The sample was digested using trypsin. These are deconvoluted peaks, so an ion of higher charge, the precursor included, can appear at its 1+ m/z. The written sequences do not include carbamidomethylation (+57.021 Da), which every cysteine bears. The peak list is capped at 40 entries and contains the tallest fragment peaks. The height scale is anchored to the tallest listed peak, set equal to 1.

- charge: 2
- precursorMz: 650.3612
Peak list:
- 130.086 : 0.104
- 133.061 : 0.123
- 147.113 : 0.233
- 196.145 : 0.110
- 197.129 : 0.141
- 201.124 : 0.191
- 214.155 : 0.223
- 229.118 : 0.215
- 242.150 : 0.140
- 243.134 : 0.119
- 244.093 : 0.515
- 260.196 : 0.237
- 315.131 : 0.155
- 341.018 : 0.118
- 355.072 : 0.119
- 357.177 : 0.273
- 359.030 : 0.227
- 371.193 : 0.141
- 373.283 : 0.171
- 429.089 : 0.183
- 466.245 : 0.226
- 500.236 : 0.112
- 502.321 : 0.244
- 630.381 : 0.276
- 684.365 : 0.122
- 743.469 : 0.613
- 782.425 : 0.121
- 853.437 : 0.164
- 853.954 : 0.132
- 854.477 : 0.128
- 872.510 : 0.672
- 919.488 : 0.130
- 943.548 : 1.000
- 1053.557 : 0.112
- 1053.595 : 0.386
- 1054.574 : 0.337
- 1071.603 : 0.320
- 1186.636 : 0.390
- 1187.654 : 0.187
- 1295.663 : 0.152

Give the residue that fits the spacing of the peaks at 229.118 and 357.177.
That is a gap of 128.059, so it matches glutamine (Q) (residue mass 128.059).

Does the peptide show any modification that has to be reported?
Nope.

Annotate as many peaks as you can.
y(8) 943.548, y(7) 872.510, y(6) 743.469, DQ internal 244.093, y(10) 1186.636, y(9)-H2O 1053.595, y(9)-NH3 1054.574, y(9) 1071.603, y(5) 630.381, b(3) 357.177, y(4) 502.321, y(2) 260.196, y(1) 147.113, LQ-CO internal 214.155, b(2) 229.118, a(2) 201.124, y(3) 373.283, DQA internal 315.131, ELQ internal 371.193, LQ internal 242.150, EL internal 243.134, ELQE internal 500.236, y(1)-NH3 130.086

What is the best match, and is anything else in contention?
IDQAELQEILK
Posterior probability: 99%